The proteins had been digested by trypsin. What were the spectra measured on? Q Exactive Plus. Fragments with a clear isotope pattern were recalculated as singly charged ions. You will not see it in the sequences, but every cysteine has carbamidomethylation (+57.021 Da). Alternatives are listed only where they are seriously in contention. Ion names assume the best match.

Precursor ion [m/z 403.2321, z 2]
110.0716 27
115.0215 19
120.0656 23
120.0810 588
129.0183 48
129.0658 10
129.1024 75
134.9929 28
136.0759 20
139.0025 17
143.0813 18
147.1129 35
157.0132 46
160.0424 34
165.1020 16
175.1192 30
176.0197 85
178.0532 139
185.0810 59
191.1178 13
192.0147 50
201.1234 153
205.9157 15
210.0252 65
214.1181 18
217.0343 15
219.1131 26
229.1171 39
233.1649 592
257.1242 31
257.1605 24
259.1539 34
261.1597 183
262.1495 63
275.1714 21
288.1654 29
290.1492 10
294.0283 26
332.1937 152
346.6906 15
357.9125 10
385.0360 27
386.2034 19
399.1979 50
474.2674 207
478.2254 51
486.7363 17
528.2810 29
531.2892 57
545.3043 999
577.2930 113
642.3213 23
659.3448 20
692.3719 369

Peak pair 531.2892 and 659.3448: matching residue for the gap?
The residue mass of glutamine (Q) is 128.0586, which matches the gap of 128.0556.

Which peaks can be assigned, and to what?
147.1129  y1+
275.1714  y2+
545.3043  y6+
692.3719  y7+
346.6906  y7++
261.1597  b2+
332.1937  b3+
474.2674  b5+
531.2892  b6+
659.3448  b7+
129.1024  y1-H2O+
257.1605  y2-H2O+
386.2034  y4-NH3+
528.2810  y6-NH3+
642.3213  b7-NH3+
233.1649  a2+
129.0658  AG internal
143.0813  AA internal
191.1178  FA-CO internal
214.1181  AAA internal
219.1131  FA internal
257.1242  AGQ internal
290.1492  FAA internal
120.0810  imm. F

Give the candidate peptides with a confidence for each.
LFAAAGQK - 99%

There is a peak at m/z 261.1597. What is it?
It is b2+ at m/z 261.1597: the first 2 residues (LF), charge 1+.

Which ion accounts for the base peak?
m/z: 545.3043 | Ion: y6+ | Description: the last 6 residues (AAAGQK), charge 1+

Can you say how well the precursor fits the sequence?
The expected m/z is 403.2320, making the error +0.3 ppm.